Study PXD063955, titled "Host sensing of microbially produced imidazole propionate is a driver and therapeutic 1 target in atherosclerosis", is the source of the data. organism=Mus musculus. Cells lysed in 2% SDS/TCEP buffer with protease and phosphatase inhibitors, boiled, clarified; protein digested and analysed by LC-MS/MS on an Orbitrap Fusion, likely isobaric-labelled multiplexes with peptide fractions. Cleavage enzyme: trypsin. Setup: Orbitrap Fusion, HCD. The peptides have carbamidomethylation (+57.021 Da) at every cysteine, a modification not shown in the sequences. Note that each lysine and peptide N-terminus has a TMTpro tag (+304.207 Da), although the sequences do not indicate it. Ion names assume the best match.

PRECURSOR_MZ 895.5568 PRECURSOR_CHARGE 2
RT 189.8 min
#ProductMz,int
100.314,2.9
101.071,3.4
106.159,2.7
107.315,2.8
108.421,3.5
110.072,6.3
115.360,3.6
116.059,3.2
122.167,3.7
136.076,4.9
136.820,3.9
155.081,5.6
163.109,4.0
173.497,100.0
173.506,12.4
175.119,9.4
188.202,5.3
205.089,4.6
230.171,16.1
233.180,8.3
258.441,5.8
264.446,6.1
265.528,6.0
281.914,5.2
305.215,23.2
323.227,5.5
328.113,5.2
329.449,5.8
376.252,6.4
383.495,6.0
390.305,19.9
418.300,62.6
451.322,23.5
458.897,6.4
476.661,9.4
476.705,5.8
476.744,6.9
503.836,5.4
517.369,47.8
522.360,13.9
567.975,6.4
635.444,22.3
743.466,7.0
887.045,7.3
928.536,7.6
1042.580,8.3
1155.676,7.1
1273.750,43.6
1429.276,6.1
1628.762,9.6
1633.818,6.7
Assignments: {"y1": 451.322, "y2": 522.360, "y3": 635.444, "y9": 1273.750, "b1": 418.300, "b2": 517.369, "b4": 743.466, "b8": 1155.676, "a1": 390.305, "precursor-17(2+)": 887.045, "Imm-Q": 101.071, "intact tag": 305.215}
Candidate: IVPEGQNILAK [secure, 99%]
PTMs: only the fixed ones
Formula: C69[13C]14H142N16[15N]4O22
Calculated monoisotopic mass: 1789.0959 Da
Bonds covered: 6 of 10
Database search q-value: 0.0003
Source protein: Kinetochore-associated protein 1 (Kntc1, Q8C3Y4)